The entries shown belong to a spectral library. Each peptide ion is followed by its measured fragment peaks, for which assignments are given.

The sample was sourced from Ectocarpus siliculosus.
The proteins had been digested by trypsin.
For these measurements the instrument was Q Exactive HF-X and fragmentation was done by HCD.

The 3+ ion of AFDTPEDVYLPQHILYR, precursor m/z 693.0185
1416.760 / 0.070 (y11)
1301.720 / 0.061 (y10)
1202.670 / 0.284 (y9)
1041.600 / 0.046
1039.613 / 0.251 (y8)
1038.623 / 0.183
1024.467 / 0.070
945.465 / 0.042
942.448 / 0.048
941.566 / 0.049
934.429 / 0.042
933.427 / 0.040
930.471 / 0.040
926.521 / 1.000 (y7)
921.464 / 0.041 (y15-NH3++)
919.416 / 0.077
918.400 / 0.084
915.411 / 0.042
910.468 / 0.048
909.465 / 0.042
891.453 / 0.050
890.428 / 0.060
889.428 / 0.051
872.455 / 0.052 (y14++)
862.404 / 0.068
861.411 / 0.042
828.482 / 0.149
821.934 / 0.233 (y13++)
814.434 / 0.038
811.397 / 0.073
794.414 / 0.045
789.374 / 0.043
773.413 / 0.047 (y12++)
761.377 / 0.038
724.337 / 0.042
717.351 / 0.085 (int. PEDVYL)
708.884 / 0.042 (y11++)
701.415 / 0.105 (y5)
695.351 / 0.040
689.348 / 0.062
676.290 / 0.061
650.375 / 0.122
648.314 / 0.052
639.269 / 0.043
614.316 / 0.052
604.258 / 0.111 (int. PEDVY)
601.841 / 0.084 (y9++)
601.353 / 0.069
585.277 / 0.061
576.271 / 0.104
574.340 / 0.131
564.349 / 0.044 (y4)
561.279 / 0.044
555.387 / 0.039
548.622 / 0.084
548.293 / 0.071
546.342 / 0.087 (y4-H2O)
519.815 / 0.135
516.256 / 0.049
485.285 / 0.070
463.766 / 0.146 (y7++)
456.319 / 0.135
451.267 / 0.077 (y3)
441.198 / 0.165 (int. PEDV)
435.187 / 0.089 (b4)
413.202 / 0.087
411.272 / 0.171
378.168 / 0.039 (int. DVY)
369.189 / 0.058
364.151 / 0.048 (int. FDT)
344.183 / 0.039
342.130 / 0.322 (int. PED)
334.140 / 0.194 (b3)
302.286 / 0.051
284.685 / 0.062
284.186 / 0.058
263.103 / 0.095
253.169 / 0.043
233.129 / 0.048
227.103 / 0.113
226.119 / 0.053
219.113 / 0.241 (b2)
217.081 / 0.139
215.139 / 0.080
211.144 / 0.079
202.107 / 0.194
201.124 / 0.039
199.108 / 0.115
191.118 / 0.561 (a2)
189.087 / 0.060
187.145 / 0.072
185.165 / 0.042
185.129 / 0.083
183.149 / 0.115
175.119 / 0.162 (y1)
159.092 / 0.057
157.134 / 0.067
152.057 / 0.054
147.113 / 0.064
143.118 / 0.045
Reliability: confident, 99%

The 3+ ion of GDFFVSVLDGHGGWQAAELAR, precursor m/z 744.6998
1411.772 / 0.061
1367.646 / 0.111 (y13)
1281.645 / 0.104
1252.621 / 0.147 (y12)
1195.586 / 0.094 (y11)
1170.615 / 1.000
1154.623 / 0.134
1073.564 / 0.083
1058.539 / 0.638 (y10)
1024.505 / 0.079
1001.514 / 0.209 (y9)
960.474 / 0.309
959.441 / 0.090
957.488 / 0.260 (y18++ M+1)
956.990 / 0.203 (y18++)
944.499 / 0.090 (y8)
927.482 / 0.069
883.453 / 0.562 (y17++)
874.444 / 0.110 (y17-H2O++)
871.418 / 0.080
861.448 / 0.087
858.395 / 0.065
849.385 / 0.084
847.394 / 0.489
833.919 / 0.944 (y16++)
824.914 / 0.164 (y16-H2O++)
790.404 / 0.232 (y15++)
781.385 / 0.077
758.418 / 0.176 (y7)
748.326 / 0.461
740.867 / 0.392 (y14++)
731.865 / 0.066 (y14-H2O++)
717.375 / 0.062
711.318 / 0.062
708.357 / 0.199
702.284 / 0.088
691.304 / 0.073
684.324 / 0.241 (y13++)
666.317 / 0.065
646.356 / 0.065
643.304 / 0.071
631.369 / 0.066
630.357 / 0.228 (y6)
626.812 / 0.211 (y12++)
612.253 / 0.085
609.297 / 0.185
607.268 / 0.072
603.216 / 0.245
598.301 / 0.212 (y11++)
593.333 / 0.070
585.814 / 0.106
581.309 / 0.080
577.271 / 0.069
576.275 / 0.139
566.266 / 0.146 (b5)
559.324 / 0.156 (y5)
546.255 / 0.143
538.264 / 0.065 (a5)
502.277 / 0.090
488.283 / 0.098 (y4)
467.191 / 0.167 (b4)
449.194 / 0.092
447.235 / 0.102
441.205 / 0.071
440.150 / 0.147
439.202 / 0.165
421.186 / 0.127
395.202 / 0.063
389.188 / 0.098
383.193 / 0.454
374.171 / 0.096
359.240 / 0.123 (y3)
336.123 / 0.071
334.179 / 0.123
326.171 / 0.141
324.227 / 0.088
320.124 / 0.652 (b3)
310.175 / 0.063
295.144 / 0.181 (int. FF)
292.132 / 0.062 (a3)
289.157 / 0.074
274.118 / 0.085
272.125 / 0.062 (int. AAE)
268.167 / 0.174
267.149 / 0.221 (int. FF-CO)
261.126 / 0.083
249.090 / 0.102
242.150 / 0.102
233.131 / 0.082
219.150 / 0.104
211.144 / 0.181
201.123 / 0.067
195.089 / 0.065 (int. GH)
187.108 / 0.119 (int. VS)
183.149 / 0.208
175.119 / 0.246 (y1)
175.088 / 0.068
171.113 / 0.178
169.097 / 0.166 (int. VS-H2O)
159.113 / 0.083 (int. VS-CO)
Reliability: confident, 99%